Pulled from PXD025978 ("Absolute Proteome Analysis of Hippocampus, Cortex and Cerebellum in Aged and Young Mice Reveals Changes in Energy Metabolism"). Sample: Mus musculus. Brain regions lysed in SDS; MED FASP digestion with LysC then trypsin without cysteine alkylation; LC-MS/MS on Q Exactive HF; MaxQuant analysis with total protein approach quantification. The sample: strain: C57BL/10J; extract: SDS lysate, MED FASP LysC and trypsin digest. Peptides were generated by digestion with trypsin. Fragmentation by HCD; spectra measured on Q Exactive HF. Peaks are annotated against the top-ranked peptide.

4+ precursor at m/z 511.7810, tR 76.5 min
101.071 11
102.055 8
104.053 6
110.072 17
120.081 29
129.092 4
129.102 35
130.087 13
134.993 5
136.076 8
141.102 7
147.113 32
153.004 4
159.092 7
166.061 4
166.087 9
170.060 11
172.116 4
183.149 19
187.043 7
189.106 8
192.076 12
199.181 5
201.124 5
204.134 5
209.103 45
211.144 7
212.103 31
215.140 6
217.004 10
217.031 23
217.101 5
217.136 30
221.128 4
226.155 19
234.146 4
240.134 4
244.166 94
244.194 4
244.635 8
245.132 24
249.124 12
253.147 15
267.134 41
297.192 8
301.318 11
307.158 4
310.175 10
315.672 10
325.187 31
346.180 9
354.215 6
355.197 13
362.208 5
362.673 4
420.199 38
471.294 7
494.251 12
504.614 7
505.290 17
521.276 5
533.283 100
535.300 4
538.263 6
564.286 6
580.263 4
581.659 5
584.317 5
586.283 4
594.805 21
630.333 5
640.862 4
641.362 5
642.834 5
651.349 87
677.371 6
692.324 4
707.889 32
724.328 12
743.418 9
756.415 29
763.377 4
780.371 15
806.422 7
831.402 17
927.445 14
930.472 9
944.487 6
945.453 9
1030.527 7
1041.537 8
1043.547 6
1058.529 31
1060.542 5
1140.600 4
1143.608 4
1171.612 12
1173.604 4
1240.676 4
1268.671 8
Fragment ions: 147.113 y1; 244.166 y2; 471.294 y4; 538.263 y9^2; 594.805 y10^2; 651.349 y11^2; 707.889 y12^2; 756.415 y13^2; 504.614 y13^3; 209.103 b2; 420.199 b4; 533.283 b5; 630.333 b6; 315.672 b6^2; 743.418 b7; 129.102 y1-18; 130.087 y1-17; 226.155 y2-18; 354.215 y3-18; 355.197 y3-17; 642.834 y11-17^2; 307.158 b6-17^2; 505.290 a5; 183.149 int(LP-28); 211.144 int(LP); 212.103 int(PN); 325.187 int(PNL); 101.071 imm Q; 102.055 imm E; 110.072 imm H
Proposed peptide: AHPNLPILIRECSEVQPK
P(correct): 0.99
Also possible: none close
Modified residues: none
Precursor mass error: +0.7 ppm
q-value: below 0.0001
Protein: NADH dehydrogenase [ubiquinone] 1 alpha subcomplex subunit 2 (Ndufa2, Q9CQ75)
Residues: 47-64
Organism: Mus musculus
Neutral mass: 2043.095 Da